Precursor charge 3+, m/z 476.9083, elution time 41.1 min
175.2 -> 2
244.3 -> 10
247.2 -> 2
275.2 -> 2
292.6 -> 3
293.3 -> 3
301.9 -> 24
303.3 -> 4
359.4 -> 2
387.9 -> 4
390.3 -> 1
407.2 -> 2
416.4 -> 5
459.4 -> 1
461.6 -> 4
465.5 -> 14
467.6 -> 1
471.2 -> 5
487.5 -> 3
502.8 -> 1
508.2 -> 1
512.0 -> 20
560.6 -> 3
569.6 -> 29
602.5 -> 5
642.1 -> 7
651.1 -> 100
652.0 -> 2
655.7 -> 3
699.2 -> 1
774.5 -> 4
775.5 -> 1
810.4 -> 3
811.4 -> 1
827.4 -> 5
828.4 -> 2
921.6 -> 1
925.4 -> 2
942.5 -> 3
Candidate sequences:
1. KYDTFGDDALKR [0.99]
PTMs: none | Theoretical neutral mass: 1427.7045 Da | Precursor mass error: -1.0 ppm | Explained intensity: 81% | Bonds covered: 10 of 11 | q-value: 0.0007 | Order not shown by the fragments: G6-D7
Interpreted peaks: 175.2 [y1], 244.3 [y4²⁺], 275.2 [b2-NH3], 301.9 [y5²⁺], 303.3 [y2], 387.9 [y7²⁺], 416.4 [y3], 461.6 [y8²⁺], 487.5 [y4], 512.0 [y9²⁺], 569.6 [y10²⁺], 602.5 [y5], 651.1 [y11²⁺], 774.5 [y7], 775.5 [y7+i], 810.4 [b7-NH3], 811.4 [b7-NH3+i], 827.4 [b7], 828.4 [b7+i], 921.6 [y8], 942.5 [b8]

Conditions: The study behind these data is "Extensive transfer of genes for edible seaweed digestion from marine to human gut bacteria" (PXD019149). Sample species: Bacteroides thetaiotaomicron. The sample: strain: 3731. Protease: trypsin. How were the spectra acquired? On LTQ Orbitrap Classic, using CID. Expect fragment mass errors of up to 0.5 m/z.